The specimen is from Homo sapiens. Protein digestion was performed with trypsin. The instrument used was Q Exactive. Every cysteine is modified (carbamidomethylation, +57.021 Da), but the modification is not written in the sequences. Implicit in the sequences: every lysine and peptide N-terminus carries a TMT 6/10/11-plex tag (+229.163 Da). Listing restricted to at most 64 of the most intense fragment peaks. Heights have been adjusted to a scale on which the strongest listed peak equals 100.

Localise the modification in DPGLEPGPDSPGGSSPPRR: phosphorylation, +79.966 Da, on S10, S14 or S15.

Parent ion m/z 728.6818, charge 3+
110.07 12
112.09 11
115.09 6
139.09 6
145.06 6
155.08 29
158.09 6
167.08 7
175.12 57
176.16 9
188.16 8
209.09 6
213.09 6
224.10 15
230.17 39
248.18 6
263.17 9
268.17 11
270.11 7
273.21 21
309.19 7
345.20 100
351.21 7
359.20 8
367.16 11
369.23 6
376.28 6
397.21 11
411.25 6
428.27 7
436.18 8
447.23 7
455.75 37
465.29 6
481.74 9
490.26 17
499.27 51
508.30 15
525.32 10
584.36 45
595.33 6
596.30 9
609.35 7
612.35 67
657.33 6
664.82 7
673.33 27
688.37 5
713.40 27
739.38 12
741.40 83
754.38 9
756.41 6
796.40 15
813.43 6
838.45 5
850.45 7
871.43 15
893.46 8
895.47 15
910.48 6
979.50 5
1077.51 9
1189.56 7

Site: S10. Peptide: DPGLEPGPDS[+79.9663]PGGSSPPRR. S10 accounts for y9++ at 455.75, y7 at 756.41 and y8 at 813.43, which S14 cannot do. y9++ at 455.75, y7 at 756.41 and y8 at 813.43: consistent with S10, not with S15.

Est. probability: 99%
Matched peaks: 175.12: y1 +R; 428.27: y3 +PR; 525.32: y4 +P; 263.17: y4++; 756.41: y7 +GSS; 813.43: y8 +G; 910.48: y9 +P; 455.75: y9++; 345.20: b1 +D; 499.27: b3 +PG; 612.35: b4 +L; 741.40: b5 +E; 838.45: b6 +P; 895.47: b7 +G; 158.09: y1-NH3; 411.25: y3-NH3; 508.30: y4-NH3; 595.33: y5-NH3; 739.38: y7-NH3; 796.40: y8-NH3; 893.46: y9-NH3; 447.23: y9-NH3++; 979.50: y10-H3PO4; 490.26: y10-H3PO4++; 596.30: y12-H3PO4++; 673.33: y14-H3PO4++; 871.43: y18-H3PO4++; 584.36: a4; 713.40: a5; 145.06: internal-GS; 155.08: internal-PG; 213.09: internal-PD; 268.17: internal-PGL; 270.11: internal-GPD; 351.21: internal-PPR; 367.16: internal-PGPD; 397.21: internal-PGLE; 112.09: imm(R-NH3); 230.17: tag ion